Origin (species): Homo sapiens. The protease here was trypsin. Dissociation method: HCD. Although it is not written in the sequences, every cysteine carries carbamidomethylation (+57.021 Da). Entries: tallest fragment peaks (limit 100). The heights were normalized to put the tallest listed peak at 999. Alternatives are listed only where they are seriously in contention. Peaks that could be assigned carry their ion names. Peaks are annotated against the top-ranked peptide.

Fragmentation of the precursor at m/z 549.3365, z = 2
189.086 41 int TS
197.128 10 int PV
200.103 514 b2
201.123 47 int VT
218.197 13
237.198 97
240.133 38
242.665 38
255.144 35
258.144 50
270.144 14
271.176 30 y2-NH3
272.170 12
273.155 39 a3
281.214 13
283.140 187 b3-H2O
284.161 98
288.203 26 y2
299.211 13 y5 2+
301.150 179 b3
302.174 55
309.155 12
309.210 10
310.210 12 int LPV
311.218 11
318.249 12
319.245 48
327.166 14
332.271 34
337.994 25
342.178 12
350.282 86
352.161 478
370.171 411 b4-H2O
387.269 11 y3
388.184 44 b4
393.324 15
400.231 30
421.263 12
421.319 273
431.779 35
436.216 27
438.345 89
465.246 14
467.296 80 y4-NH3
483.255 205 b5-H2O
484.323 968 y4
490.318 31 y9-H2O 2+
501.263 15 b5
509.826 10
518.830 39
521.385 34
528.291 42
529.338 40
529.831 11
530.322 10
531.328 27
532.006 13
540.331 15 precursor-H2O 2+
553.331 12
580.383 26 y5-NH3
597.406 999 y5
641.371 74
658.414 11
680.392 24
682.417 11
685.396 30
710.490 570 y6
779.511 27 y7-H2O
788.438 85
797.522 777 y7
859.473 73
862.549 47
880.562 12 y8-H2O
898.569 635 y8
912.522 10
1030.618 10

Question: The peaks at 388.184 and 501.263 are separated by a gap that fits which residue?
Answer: Peak-to-peak difference 113.079; matches leucine or isoleucine (L/I), residue mass 113.084.

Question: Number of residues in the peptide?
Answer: The peptide is 10 residues long.

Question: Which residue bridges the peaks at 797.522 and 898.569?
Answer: The distance between the peaks is 101.047, which fits the residue mass of threonine (T), 101.048.

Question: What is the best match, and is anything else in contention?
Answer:
1. [+43.0058]-GVTSILPVLR	99%

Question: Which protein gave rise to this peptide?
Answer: Stalled ribosome sensor GCN1 (GCN1, Q92616), residues 2260 to 2269.

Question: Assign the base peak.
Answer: For m/z 597.406, the assignment is y5: the last 5 residues (LPVLR), charge 1+.